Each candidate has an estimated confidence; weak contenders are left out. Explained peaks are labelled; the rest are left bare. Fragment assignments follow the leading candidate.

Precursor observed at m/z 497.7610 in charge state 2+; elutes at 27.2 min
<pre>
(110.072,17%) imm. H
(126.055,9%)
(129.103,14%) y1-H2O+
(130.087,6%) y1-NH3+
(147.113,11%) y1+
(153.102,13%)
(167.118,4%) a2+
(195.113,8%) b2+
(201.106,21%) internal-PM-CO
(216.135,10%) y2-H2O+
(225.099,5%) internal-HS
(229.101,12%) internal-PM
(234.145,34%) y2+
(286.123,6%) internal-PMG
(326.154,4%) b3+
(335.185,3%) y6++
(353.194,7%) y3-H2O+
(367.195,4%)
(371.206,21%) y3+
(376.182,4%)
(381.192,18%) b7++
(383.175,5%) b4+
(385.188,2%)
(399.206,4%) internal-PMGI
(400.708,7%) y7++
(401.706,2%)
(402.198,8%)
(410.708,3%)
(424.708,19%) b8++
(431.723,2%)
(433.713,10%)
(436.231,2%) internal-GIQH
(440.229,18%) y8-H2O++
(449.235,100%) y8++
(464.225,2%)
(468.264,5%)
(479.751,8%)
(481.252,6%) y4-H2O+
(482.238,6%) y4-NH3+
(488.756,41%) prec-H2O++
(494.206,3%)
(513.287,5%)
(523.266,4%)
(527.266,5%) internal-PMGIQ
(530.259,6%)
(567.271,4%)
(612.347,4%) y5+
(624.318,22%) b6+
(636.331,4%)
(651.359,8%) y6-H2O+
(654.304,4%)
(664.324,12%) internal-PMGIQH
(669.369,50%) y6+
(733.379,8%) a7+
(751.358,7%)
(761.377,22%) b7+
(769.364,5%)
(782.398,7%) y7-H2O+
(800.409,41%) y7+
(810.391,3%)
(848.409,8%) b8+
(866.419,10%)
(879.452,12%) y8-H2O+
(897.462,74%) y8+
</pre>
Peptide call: PPMGIQHSK
Probability correct: 99%
PTMs: none
Calculated mass: 993.5066 Da
Backbone bonds with an ion: 7 of 8
Protein match: Protein Cripto (CRIPTO, P13385)
Protein positions: 68-76
Protein's organism: Homo sapiens

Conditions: The biological source of the sample is Homo sapiens. For these spectra the fragmentation method was HCD.